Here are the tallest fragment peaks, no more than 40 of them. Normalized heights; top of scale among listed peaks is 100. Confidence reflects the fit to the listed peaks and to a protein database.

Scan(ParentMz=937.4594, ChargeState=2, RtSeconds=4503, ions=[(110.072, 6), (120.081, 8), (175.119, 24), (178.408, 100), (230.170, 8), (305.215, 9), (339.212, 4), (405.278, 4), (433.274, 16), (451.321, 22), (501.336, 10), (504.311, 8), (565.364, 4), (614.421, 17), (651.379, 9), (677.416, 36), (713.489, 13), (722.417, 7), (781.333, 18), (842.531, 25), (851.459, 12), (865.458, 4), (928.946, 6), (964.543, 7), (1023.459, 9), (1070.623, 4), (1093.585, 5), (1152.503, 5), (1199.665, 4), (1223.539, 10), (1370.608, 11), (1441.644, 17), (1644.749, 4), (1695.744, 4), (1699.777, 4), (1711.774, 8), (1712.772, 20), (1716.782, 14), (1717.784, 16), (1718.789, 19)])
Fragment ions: 175.119 -> y1 +R; 781.333 -> y6; 1023.459 -> y8 +LE; 1152.503 -> y9 +E; 1223.539 -> y10 +A; 1370.608 -> y11 +F; 1441.644 -> y12 +A; 433.274 -> b1 +[TMTpro]-Q; 504.311 -> b2 +A; 651.379 -> b3 +F; 722.417 -> b4 +A; 851.459 -> b5 +E; 964.543 -> b6 +L; 1093.585 -> b7 +E; 405.278 -> a1; 928.946 -> precursor-NH3++; 120.081 -> immonium F; 305.215 -> cleaved tag
Match: [TMTpro]-QAFAELESC[Carbamidomethyl]LMDR (prob. 0.99)
PTMs: a TMTpro tag on the N-terminus and carbamidomethylation on C9 | Molecular formula: C73[13C]7H129N19[15N]2O26S2 | Theoretical neutral mass: 1872.9035 Da | Precursor mass error: +0.4 ppm | Intensity explained: 35% | Source protein: Spermatogenesis-associated serine-rich protein 2 (SPATS2, Q86XZ4) | Protein positions: 272-284 | Observed mass: 1872.904 Da

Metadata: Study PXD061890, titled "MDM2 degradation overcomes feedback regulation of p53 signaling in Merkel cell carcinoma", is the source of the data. The specimen is from Homo sapiens. The digestion used trypsin. Run on Orbitrap Fusion Lumos, fragmented with HCD.